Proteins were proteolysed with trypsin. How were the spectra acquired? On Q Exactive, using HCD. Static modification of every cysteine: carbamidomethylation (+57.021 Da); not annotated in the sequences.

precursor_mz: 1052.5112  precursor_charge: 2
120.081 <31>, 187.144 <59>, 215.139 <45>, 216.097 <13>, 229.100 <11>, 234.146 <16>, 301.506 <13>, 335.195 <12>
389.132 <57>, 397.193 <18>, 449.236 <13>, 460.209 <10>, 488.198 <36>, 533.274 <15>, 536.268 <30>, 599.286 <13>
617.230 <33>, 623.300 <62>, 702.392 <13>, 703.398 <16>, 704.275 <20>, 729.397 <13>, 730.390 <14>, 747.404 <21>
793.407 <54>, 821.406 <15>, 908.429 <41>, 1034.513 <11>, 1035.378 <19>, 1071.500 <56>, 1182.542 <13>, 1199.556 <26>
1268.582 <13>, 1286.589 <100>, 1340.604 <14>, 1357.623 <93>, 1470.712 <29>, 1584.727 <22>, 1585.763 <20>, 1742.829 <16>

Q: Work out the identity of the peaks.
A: imm(F) 120.081 | a2 187.144 | b2 215.139 | internal TN 216.097 | y2 234.146 | y3 335.195 | y4 449.236 | y5 536.268 | y6 623.300 | b7-H2O 729.397 | b7 747.404 | y8 793.407 | y9 908.429 | y10 1071.500 | y11-NH3 1182.542 | y11 1199.556 | y12-H2O 1268.582 | y12 1286.589 | y13-NH3 1340.604 | y13 1357.623 | y14 1470.712 | y17 1742.829

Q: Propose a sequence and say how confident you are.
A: {"TLFGTNLASQYDGLSSNTSK": 0.99}

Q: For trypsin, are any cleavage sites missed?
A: None were missed.